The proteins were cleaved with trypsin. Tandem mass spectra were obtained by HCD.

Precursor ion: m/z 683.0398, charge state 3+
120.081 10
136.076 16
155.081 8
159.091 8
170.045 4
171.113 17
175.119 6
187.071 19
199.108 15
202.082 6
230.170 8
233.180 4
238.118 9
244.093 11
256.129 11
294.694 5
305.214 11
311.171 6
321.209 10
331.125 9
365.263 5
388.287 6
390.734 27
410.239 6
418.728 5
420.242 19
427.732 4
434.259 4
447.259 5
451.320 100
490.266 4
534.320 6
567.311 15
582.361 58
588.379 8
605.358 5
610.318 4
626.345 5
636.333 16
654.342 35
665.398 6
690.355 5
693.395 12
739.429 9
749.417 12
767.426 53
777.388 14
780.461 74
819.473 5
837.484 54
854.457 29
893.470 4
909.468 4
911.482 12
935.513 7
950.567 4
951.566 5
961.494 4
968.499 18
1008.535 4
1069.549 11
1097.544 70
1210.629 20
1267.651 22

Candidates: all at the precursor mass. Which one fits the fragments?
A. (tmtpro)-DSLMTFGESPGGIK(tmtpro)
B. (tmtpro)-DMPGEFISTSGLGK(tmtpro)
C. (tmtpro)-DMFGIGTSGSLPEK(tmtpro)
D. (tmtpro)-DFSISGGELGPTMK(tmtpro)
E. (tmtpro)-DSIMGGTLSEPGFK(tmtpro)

D; (tmtpro)-DFSISGGELGPTMK(tmtpro). Count of matched b and y ions: 2 for A, 2 for B, 2 for C, 16 for D and 2 for E.

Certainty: 99%
Assignments: 451.32 y1; 780.46 y4; 1097.54 b8; 582.36 y2; 837.48 y5; 767.43 b4; 654.34 b3; 854.46 b5; 390.73 y4++; 1267.65 b10; 1210.63 b9; 187.07 internal-GE; 420.24 b1; 968.50 b7; 171.11 internal-LG; 636.33 b3-H2O; 199.11 internal-PT; 567.31 b2; 749.42 b4-H2O; 911.48 b6; 305.21 whole tag; 256.13 internal-GPT; 1069.55 a8; 244.09 internal-GGE; 120.08 immonium F; 331.13 internal-SGGE; 739.43 a4; 238.12 internal-GPT-H2O; 155.08 internal-GP; 202.08 internal-SGG; 410.24 y5-H2O++; 665.40 y3-H2O; 819.47 y5-H2O; 951.57 y6 iso1; 626.35 a3; 893.47 b6-H2O; 950.57 y6